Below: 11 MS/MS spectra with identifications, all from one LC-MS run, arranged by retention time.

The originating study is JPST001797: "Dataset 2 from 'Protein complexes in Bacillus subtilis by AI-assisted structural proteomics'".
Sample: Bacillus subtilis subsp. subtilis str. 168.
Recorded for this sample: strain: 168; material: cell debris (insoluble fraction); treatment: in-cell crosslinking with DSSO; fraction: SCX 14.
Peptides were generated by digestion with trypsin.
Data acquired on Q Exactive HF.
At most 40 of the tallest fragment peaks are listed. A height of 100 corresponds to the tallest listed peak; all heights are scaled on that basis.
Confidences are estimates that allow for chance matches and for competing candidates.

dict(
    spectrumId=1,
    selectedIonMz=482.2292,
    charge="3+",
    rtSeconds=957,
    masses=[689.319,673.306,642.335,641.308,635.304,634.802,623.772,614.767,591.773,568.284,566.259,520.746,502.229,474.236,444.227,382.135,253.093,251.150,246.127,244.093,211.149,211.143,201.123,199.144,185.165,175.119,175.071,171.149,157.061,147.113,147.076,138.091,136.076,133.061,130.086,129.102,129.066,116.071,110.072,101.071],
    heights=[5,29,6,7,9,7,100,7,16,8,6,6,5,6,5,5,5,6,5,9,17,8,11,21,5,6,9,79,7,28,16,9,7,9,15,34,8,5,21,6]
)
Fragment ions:
* 147.113 = y1 +K
* 502.229 = y8²⁺
* 566.259 = y9²⁺ +Q
* 623.772 = y10²⁺ +D
* 673.306 = y11²⁺ +V
* 199.144 = b2 +VV
* 129.102 = y1-H2O
* 130.086 = y1-NH3
* 591.773 = y10-CH4SO²⁺
* 614.767 = y10-H2O²⁺
* 641.308 = y11-CH4SO²⁺
* 171.149 = a2
* 244.093 = int DQ
* 101.071 = immonium Q
* 110.072 = immonium H
Putative IDs: {"VVDQSNHEEM[Oxidation]LK": "good, 90%"}
Calculated monoisotopic mass: 1443.6664 Da
Neutral mass: 1443.666 Da

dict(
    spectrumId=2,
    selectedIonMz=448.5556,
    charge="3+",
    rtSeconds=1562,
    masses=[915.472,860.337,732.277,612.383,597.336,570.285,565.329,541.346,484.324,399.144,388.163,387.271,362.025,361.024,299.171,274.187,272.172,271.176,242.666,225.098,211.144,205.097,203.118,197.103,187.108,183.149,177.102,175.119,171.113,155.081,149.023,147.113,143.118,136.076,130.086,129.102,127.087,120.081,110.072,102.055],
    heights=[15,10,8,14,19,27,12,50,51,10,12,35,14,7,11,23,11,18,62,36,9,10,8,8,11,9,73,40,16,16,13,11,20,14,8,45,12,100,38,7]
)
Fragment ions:
* 175.119 = y1 +R
* 274.187 = y2 +V
* 387.271 = y3 +L
* 484.324 = y4 +P
* 242.666 = y4²⁺
* 541.346 = y5 +G
* 271.176 = y5²⁺
* 612.383 = y6 +A
* 915.472 = y8 +C[+71.0371]E
* 570.285 = y10²⁺ +SH
* 205.097 = b2 +GF
* 732.277 = b6
* 860.337 = b8 +AG
* 177.102 = a2
* 127.087 = int GP-CO
* 155.081 = int GP
* 183.149 = int PL-CO
* 197.103 = int SH-CO
* 211.144 = int PL
* 225.098 = int SH
* 399.144 = int SHC[+71.0371]
* 102.055 = immonium E
* 110.072 = immonium H
* 120.081 = immonium F
Putative IDs: {"GFSHC[+71.0371]EAGPLVR": "good, 90%"}
Neutral mass: 1342.645 Da

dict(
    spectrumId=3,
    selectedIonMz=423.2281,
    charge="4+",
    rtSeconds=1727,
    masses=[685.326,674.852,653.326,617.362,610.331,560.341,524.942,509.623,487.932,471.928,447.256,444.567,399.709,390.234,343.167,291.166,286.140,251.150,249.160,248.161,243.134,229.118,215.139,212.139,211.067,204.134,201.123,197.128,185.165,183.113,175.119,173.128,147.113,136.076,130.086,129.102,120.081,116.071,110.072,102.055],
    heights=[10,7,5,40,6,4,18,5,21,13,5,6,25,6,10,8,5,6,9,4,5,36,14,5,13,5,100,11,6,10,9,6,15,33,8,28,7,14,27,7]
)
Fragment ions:
* 147.113 = y1 +K
* 204.134 = y2 +G
* 291.166 = y3 +S
* 390.234 = y4 +V
* 610.331 = y12²⁺
* 674.852 = y13²⁺ +E
* 487.932 = y14³⁺ +L
* 229.118 = b2 +VE
* 129.102 = y1-H2O
* 130.086 = y1-NH3
* 201.123 = a2
* 215.139 = int EL-CO
* 243.134 = int EL
* 102.055 = immonium E
* 110.072 = immonium H
Putative IDs: {"VELENGHTVLAHVSGK": "good, 90%"}
Calculated monoisotopic mass: 1688.8846 Da
Neutral mass: 1688.883 Da

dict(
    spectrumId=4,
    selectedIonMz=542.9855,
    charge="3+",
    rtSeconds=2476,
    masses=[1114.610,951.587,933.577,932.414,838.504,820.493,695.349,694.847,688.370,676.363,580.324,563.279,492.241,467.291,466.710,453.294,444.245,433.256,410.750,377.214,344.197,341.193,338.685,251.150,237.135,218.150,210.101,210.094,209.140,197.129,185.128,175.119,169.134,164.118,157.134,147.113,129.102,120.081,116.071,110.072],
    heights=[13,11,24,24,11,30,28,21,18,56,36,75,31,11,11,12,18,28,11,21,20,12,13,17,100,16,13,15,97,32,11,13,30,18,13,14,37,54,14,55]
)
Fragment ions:
* 175.119 = y1 +R
* 377.214 = y3 +TT
* 492.241 = y4 +D
* 563.279 = y5 +A
* 676.363 = y6 +I
* 338.685 = y6²⁺
* 1114.610 = y10
* 185.128 = b2 +IA
* 838.504 = b8
* 951.587 = b9 +I
* 820.493 = b8-H2O
* 410.750 = b8-H2O²⁺
* 933.577 = b9-H2O
* 467.291 = b9-H2O²⁺
* 157.134 = a2
Putative IDs: {"IASLKPDLIIADTTR": "firm, 99%"}
Calculated monoisotopic mass: 1625.9352 Da
Neutral mass: 1625.935 Da

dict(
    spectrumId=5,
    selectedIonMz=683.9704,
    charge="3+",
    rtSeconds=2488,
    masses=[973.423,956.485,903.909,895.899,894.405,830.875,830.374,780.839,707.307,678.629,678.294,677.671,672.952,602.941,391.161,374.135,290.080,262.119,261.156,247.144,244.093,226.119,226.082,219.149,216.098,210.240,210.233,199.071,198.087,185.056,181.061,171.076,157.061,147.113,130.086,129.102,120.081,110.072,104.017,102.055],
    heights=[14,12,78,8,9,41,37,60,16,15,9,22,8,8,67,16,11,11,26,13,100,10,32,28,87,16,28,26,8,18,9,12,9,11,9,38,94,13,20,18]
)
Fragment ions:
* 147.113 = y1 +K
* 261.156 = y2 +N
* 894.405 = y7
* 707.307 = y11²⁺
* 780.839 = y12²⁺ +F
* 830.374 = y13²⁺ +V
* 903.909 = y14²⁺ +F
* 602.941 = y14³⁺
* 244.093 = b2 +NE
* 391.161 = b3 +F
* 129.102 = y1-H2O
* 130.086 = y1-NH3
* 226.082 = b2-H2O
* 374.135 = b3-NH3
* 216.098 = a2
* 678.294 = parent-NH3³⁺
* 219.149 = int FV-CO
* 247.144 = int FV
* 262.119 = int FN
* 102.055 = immonium E
* 110.072 = immonium H
* 120.081 = immonium F
* 678.629 = parent-NH3³⁺+i
* 830.875 = y13²⁺+i
Putative IDs: {"NEFVFNEFEHHETENK": "good, 90%"}
Calculated monoisotopic mass: 2048.8864 Da
Neutral mass: 2048.889 Da

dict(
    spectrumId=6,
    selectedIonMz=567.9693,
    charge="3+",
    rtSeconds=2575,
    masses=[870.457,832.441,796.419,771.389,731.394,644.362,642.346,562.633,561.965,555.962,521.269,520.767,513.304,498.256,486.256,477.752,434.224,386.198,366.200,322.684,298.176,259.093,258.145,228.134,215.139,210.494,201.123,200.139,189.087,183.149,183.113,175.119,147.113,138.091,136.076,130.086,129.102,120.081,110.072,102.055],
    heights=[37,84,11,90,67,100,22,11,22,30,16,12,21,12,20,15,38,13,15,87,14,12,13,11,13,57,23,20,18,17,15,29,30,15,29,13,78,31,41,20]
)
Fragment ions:
* 147.113 = y1 +K
* 434.224 = y4 +SAE
* 644.362 = y6 +PL
* 322.684 = y6²⁺
* 731.394 = y7 +S
* 366.200 = y7²⁺
* 832.441 = y8 +T
* 513.304 = b5
* 642.346 = b6 +E
* 771.389 = b7 +E
* 386.198 = b7²⁺
* 870.457 = b8 +V
* 486.256 = b9²⁺ +T
* 129.102 = y1-H2O
* 130.086 = y1-NH3
* 258.145 = y2-H2O
* 520.767 = b10-H2O²⁺
* 561.965 = parent-H2O³⁺
* 183.113 = int VT-H2O
* 189.087 = int TS
* 201.123 = int VT
* 259.093 = int EE
* 298.176 = int SPL
* 498.256 = int PLSAE
* 102.055 = immonium E
* 521.269 = b10-H2O²⁺+i
Putative IDs: {"KIDGVEEVTSPLSAEK": "firm, 99%"}
Calculated monoisotopic mass: 1700.8832 Da
Neutral mass: 1700.886 Da

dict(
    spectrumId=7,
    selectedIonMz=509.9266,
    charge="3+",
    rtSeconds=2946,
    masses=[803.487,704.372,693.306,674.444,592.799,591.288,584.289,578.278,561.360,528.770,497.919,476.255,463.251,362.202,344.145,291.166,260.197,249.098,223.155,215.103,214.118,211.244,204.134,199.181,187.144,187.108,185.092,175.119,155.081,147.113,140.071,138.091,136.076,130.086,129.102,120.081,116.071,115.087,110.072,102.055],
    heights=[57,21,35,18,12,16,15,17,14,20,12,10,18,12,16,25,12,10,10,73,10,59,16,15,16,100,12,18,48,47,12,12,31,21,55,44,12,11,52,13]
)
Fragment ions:
* 147.113 = y1 +K
* 204.134 = y2 +G
* 291.166 = y3 +S
* 362.202 = y4 +A
* 463.251 = y5 +T
* 578.278 = y6 +D
* 693.306 = y7 +D
* 528.770 = y10²⁺ +HLL
* 592.799 = y11²⁺ +Q
* 129.102 = y1-H2O
* 130.086 = y1-NH3
* 187.108 = y2-NH3
* 584.289 = y11-NH3²⁺
* 591.288 = b5-H2O
* 704.372 = b6-H2O
* 102.055 = a1
* 344.145 = int LDD
* 110.072 = immonium H
Putative IDs: {"ETLQHLLDDTASGK": "firm, 99%"}
Calculated monoisotopic mass: 1526.7577 Da
Neutral mass: 1526.758 Da

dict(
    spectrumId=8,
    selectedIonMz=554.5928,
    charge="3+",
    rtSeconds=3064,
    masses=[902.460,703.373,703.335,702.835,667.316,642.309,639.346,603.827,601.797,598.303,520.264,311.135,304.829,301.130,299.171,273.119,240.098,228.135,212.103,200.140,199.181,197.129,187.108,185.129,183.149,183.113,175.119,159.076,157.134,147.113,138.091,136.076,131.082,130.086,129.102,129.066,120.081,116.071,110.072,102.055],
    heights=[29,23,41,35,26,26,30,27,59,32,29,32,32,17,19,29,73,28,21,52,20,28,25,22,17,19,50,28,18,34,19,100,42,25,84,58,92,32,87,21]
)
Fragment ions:
* 147.113 = y1 +K
* 642.309 = y6
* 902.460 = y8 +FL
* 520.264 = y9²⁺ +H
* 601.797 = y10²⁺ +Y
* 667.316 = y11²⁺ +M
* 702.835 = y12²⁺ +A
* 129.102 = y1-H2O
* 130.086 = y1-NH3
* 240.098 = b2-H2O
* 311.135 = b3-H2O
* 102.055 = a1
* 301.130 = int YH
* 110.072 = immonium H
* 120.081 = immonium F
* 136.076 = immonium Y
* 703.335 = y12²⁺+i
Putative IDs: {"EQAMYHFLSGYTSK": "firm, 99%"}
Calculated monoisotopic mass: 1660.7555 Da
Neutral mass: 1660.757 Da

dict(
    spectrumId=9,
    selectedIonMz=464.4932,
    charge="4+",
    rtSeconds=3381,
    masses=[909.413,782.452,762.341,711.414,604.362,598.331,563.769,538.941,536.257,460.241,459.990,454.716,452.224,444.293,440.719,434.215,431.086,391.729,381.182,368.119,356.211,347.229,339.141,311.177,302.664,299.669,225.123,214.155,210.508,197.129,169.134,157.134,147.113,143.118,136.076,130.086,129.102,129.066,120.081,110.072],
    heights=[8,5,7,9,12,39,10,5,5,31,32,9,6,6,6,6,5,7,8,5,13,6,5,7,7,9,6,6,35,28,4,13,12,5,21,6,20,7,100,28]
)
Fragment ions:
* 147.113 = y1 +K
* 347.229 = y3 +SL
* 598.331 = y6 +GGH
* 299.669 = y6²⁺
* 711.414 = y7 +L
* 356.211 = y7²⁺
* 782.452 = y8 +A
* 391.729 = y8²⁺
* 129.102 = y1-H2O
* 130.086 = y1-NH3
* 225.123 = b2-NH3
* 762.341 = b7-NH3
* 381.182 = b7-H2O²⁺
* 909.413 = b8-NH3
* 454.716 = b8-H2O²⁺
* 563.769 = b10-H2O²⁺
* 214.155 = a2
* 459.990 = parent-H2O⁴⁺
* 460.241 = parent-NH3⁴⁺
* 339.141 = int GGHS
* 368.119 = int HDD
* 110.072 = immonium H
* 120.081 = immonium F
Putative IDs: {"QIGIHDDFFALGGHSLK": "good, 90%"}
Calculated monoisotopic mass: 1853.9424 Da
Neutral mass: 1853.944 Da

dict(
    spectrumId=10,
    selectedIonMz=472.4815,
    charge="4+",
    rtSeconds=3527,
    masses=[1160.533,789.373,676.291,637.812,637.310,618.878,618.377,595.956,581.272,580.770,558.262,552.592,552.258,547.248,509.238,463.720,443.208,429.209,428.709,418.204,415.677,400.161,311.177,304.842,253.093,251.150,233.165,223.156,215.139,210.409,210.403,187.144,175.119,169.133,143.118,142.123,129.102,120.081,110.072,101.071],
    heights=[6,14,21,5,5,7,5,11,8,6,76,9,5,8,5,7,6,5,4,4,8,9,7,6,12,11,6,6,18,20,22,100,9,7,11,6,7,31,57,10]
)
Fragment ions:
* 175.119 = y1 +R
* 418.204 = y3 +NE
* 547.248 = y4 +E
* 676.291 = y5 +E
* 789.373 = y6 +I
* 463.720 = y7²⁺ +H
* 1160.533 = y9 +SF
* 580.770 = y9²⁺
* 637.310 = y10²⁺ +I
* 509.238 = y12³⁺ +DH
* 558.262 = y13³⁺ +F
* 595.956 = y14³⁺ +L
* 215.139 = b2 +TL
* 187.144 = a2
* 223.156 = int HI-CO
* 251.150 = int HI
* 253.093 = int DH
* 400.161 = int FDH
* 110.072 = immonium H
* 120.081 = immonium F
* 581.272 = y9²⁺+i
* 637.812 = y10²⁺+i
Putative IDs: {"TLFDHISFHIEENER": "firm, 99%"}
Calculated monoisotopic mass: 1885.8959 Da
Neutral mass: 1885.897 Da

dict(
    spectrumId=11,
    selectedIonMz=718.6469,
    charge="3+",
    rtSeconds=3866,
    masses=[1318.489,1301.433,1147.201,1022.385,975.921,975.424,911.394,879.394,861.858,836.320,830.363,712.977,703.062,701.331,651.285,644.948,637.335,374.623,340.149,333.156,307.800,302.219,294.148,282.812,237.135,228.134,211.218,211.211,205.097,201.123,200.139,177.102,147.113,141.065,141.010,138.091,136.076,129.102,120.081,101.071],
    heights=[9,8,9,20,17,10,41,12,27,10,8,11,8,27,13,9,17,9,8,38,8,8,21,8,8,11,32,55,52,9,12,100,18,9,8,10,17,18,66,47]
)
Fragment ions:
* 147.113 = y1 +K
* 294.148 = y2 +M[Oxidation]
* 701.331 = y5 +PYF
* 861.858 = y14²⁺
* 911.394 = y15²⁺ +V
* 975.424 = y16²⁺ +Q
* 205.097 = b2 +GF
* 333.156 = b3 +Q
* 129.102 = y1-H2O
* 637.335 = y5-CH4SO
* 879.394 = y15-CH4SO²⁺
* 177.102 = a2
* 712.977 = parent-NH3³⁺
* 200.139 = int QV-CO
* 228.134 = int QV
* 101.071 = immonium Q
* 120.081 = immonium F
* 136.076 = immonium Y
* 975.921 = y16²⁺+i
Putative IDs: {"GFQVADFSGHEYDPYFM[Oxidation]K": "good, 90%"}
Calculated monoisotopic mass: 2152.9200 Da
Neutral mass: 2152.919 Da